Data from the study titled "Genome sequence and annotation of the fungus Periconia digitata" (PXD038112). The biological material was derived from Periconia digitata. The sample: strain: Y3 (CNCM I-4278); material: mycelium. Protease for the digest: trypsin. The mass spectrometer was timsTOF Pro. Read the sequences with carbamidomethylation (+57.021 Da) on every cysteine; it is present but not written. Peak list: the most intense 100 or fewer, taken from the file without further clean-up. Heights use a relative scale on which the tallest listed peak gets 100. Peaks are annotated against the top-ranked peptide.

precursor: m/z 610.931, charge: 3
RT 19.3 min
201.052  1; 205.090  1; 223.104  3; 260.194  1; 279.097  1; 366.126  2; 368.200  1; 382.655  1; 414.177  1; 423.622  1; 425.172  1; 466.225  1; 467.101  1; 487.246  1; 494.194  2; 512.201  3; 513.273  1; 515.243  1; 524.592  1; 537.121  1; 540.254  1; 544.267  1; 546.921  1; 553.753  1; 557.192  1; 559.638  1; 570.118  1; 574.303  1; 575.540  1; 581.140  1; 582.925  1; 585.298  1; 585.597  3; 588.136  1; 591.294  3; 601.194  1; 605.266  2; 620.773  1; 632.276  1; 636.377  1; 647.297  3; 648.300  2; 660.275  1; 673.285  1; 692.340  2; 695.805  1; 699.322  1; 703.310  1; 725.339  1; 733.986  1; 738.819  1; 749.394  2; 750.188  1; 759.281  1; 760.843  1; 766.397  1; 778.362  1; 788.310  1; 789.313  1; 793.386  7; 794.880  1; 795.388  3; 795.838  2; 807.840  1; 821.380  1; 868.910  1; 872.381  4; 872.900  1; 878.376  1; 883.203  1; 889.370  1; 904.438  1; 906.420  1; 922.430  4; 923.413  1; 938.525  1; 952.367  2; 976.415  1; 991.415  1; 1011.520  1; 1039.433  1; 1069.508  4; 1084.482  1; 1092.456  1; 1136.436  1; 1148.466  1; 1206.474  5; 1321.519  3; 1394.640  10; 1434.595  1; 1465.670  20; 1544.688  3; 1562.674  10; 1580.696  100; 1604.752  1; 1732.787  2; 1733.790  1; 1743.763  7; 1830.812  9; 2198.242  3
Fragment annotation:
* 223.10 = a2
* 260.19 = y2
* 279.10 = internal-YD
* 366.13 = b3
* 414.18 = internal-HFE
* 591.29 = y5
* 605.27 = parent-NH3+++
* 647.30 = y11++
* 692.34 = y6
* 793.39 = y7
* 872.38 = y15++
* 922.43 = y8
* 1069.51 = y9
* 1394.64 = y12
* 1465.67 = y13
* 1562.67 = y14-H2O
* 1580.70 = y14
* 1743.76 = y15
Rank 1: SYDATSHFETTTDDIK (0.99)
Modifications: none
Molecular formula: C78H115N19O32
Backbone bonds with an ion: 11 of 15
Source protein: Rab GDP dissociation inhibitor (PDIGIT_LOCUS10676, A0A9W4XN06)
Residues: 425-440
Species: Periconia digitata
Observed mass: 1829.771 Da